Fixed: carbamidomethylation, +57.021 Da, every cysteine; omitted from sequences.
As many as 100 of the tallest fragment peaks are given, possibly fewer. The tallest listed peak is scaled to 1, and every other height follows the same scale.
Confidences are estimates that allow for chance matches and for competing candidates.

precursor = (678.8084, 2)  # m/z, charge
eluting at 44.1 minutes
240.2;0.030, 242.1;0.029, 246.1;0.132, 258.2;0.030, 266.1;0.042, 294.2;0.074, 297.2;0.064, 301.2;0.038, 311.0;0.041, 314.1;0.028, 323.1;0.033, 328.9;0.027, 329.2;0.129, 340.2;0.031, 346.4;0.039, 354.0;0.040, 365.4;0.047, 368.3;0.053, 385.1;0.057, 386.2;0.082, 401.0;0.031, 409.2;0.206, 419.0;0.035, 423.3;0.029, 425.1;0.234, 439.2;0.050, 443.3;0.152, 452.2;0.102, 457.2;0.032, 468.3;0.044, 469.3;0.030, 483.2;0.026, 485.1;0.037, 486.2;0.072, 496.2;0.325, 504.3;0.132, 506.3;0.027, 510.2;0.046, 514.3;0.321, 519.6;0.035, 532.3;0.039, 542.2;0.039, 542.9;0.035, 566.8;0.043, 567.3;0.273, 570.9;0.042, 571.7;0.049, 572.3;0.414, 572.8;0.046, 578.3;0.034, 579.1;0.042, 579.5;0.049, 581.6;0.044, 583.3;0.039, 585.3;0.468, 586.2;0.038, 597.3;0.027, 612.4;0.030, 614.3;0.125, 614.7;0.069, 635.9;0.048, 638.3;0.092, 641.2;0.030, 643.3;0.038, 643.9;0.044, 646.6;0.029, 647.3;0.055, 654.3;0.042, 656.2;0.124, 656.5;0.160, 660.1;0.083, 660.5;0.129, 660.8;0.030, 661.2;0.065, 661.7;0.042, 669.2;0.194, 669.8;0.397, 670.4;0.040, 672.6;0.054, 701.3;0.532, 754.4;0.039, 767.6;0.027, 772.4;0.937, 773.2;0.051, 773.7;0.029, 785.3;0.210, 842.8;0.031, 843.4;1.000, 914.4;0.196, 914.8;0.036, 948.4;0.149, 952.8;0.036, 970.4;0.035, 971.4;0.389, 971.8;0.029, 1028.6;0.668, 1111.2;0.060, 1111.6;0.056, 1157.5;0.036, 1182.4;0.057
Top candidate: AGAEGGAAAEYYAR (99%)
Chemical formula: C58H85N17O21; Intensity explained: 69%; Cleavages seen: 10 of 13; Protein: Uncharacterized protein (AB1Y20_011097, A0AB34INB8); Protein's organism: Prymnesium parvum; Residues whose order the peaks leave open: A1-A3, A13-R14
Marked peaks: {"246.1": "y2", "301.2": "a4", "329.2": "b4", "386.2": "b5", "409.2": "y3", "425.1": "b6-18", "443.3": "b6", "496.2": "b7-18", "514.3": "b7", "567.3": "b8-18", "572.3": "y4", "585.3": "b8", "586.2": "b8 iso1", "638.3": "b9-18", "656.5": "b9", "669.8": "precursor-18^2", "701.3": "y5", "754.4": "y6-18", "772.4": "y6", "773.2": "y6 iso1", "785.3": "b10", "843.4": "y7", "914.4": "y8", "948.4": "b11", "971.4": "y9", "1028.6": "y10", "1111.6": "b12", "1157.5": "y11"}

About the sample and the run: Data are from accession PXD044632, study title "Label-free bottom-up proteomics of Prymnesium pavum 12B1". Sample origin: Prymnesium parvum. Sample conditions: strain: 12B1; material: lyophilized cell pellet; extract: tryptic peptides (urea/SDS lysate). Digestion enzyme: trypsin. Run on Orbitrap Fusion, fragmented with CID. Fragment m/z values are accurate only to about 0.5.